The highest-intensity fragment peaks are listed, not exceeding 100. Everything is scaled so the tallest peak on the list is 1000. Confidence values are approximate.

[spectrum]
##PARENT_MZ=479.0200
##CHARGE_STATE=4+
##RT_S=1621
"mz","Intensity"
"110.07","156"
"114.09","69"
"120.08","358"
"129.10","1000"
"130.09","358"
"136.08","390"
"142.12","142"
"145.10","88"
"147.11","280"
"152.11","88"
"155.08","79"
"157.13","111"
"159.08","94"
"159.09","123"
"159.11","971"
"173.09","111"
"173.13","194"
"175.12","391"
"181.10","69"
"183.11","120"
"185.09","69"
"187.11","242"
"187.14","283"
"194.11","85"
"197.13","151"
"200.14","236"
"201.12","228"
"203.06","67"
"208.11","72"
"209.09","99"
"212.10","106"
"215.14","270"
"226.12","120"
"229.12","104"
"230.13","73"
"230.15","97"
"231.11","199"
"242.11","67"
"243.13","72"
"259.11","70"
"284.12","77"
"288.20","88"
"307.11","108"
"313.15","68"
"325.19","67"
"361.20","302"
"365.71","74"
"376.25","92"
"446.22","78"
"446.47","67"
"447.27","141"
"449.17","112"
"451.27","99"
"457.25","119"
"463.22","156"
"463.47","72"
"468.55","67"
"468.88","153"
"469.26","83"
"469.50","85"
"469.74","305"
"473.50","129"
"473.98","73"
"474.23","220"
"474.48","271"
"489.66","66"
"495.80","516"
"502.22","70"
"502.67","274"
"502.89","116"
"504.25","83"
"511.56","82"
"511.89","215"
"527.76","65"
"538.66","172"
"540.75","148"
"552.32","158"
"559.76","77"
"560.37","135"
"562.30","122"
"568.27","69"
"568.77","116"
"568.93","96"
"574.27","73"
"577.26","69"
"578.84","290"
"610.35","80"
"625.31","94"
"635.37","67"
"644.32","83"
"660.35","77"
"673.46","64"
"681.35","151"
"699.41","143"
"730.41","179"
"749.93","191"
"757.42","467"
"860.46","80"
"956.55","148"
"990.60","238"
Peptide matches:
- IDSVTGAITVAKPLDREK: fairly confident, 90%
Elemental formula: C83H145N23O28 | Monoisotopic mass: 1912.0629 Da | Observed mass: 1912.051 Da | Stretches of unproven order: I1-D2, S3-V4, G6-A7, T9-V10, A11-K12, L14-E17
Peaks accounted for: 147.11 -> y1, 660.35 -> y5, 956.55 -> y8, 635.37 -> y11^2, 699.41 -> y13^2, 749.93 -> y14^2, 229.12 -> b2, 644.32 -> b7, 757.42 -> b8, 578.84 -> b12^2, 129.10 -> y1-H2O, 130.09 -> y1-NH3, 201.12 -> a2

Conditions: Origin (species): Homo sapiens. Recorded for this sample: material: urine; clinical group: healthy; extract: protein fraction (ultrafiltration retentate, digested); fraction: fraction 6; method: LC-MS/MS, Q Exactive. Precursor fragmentation: HCD.